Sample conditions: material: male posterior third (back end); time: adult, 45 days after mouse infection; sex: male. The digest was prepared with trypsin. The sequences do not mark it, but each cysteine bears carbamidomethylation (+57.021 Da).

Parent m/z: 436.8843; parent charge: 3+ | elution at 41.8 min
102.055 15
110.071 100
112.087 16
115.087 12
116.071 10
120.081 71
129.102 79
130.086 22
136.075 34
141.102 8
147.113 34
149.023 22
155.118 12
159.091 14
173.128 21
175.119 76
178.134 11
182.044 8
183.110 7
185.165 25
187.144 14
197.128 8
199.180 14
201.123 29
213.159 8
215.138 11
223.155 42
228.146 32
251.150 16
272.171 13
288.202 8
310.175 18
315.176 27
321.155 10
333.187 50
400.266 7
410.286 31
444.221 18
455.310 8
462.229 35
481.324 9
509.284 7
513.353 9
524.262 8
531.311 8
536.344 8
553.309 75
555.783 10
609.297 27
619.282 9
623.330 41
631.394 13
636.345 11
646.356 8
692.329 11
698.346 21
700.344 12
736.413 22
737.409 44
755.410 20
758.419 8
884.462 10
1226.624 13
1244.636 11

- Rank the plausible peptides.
  1) RAPIDM[+15.9949]FEGTR	99%

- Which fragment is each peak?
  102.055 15 E immonium
110.071 100 unassigned
112.087 16 R-NH3 immonium
115.087 12 unassigned
116.071 10 unassigned
120.081 71 F immonium
129.102 79 unassigned
130.086 22 unassigned
136.075 34 unassigned
141.102 8 unassigned
147.113 34 unassigned
149.023 22 unassigned
155.118 12 unassigned
159.091 14 unassigned
173.128 21 unassigned
175.119 76 y1
178.134 11 unassigned
182.044 8 unassigned
183.110 7 unassigned
185.165 25 unassigned
187.144 14 unassigned
197.128 8 unassigned
199.180 14 unassigned
201.123 29 unassigned
213.159 8 unassigned
215.138 11 unassigned
223.155 42 unassigned
228.146 32 b2
251.150 16 unassigned
272.171 13 unassigned
288.202 8 unassigned
310.175 18 unassigned
315.176 27 y3-H2O
321.155 10 unassigned
333.187 50 y3
400.266 7 unassigned
410.286 31 unassigned
444.221 18 y4-H2O
455.310 8 unassigned
462.229 35 y4
481.324 9 unassigned
509.284 7 unassigned
513.353 9 unassigned
524.262 8 unassigned
531.311 8 unassigned
536.344 8 unassigned
553.309 75 b5
555.783 10 unassigned
609.297 27 y5
619.282 9 unassigned
623.330 41 unassigned
631.394 13 unassigned
636.345 11 b6-CH4SO
646.356 8 unassigned
692.329 11 unassigned
698.346 21 unassigned
700.344 12 b6
736.413 22 unassigned
737.409 44 unassigned
755.410 20 unassigned
758.419 8 unassigned
884.462 10 unassigned
1226.624 13 unassigned
1244.636 11 unassigned

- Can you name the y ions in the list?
  y1, y3, y4 and y5.

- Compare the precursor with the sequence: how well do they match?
  A theoretical m/z of 436.8837 puts the error at +1.4 ppm.

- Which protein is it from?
  Putative heat shock protein (A0A3Q0KHG3), residues 332 to 342 (not unique: other genes encoding it, 1).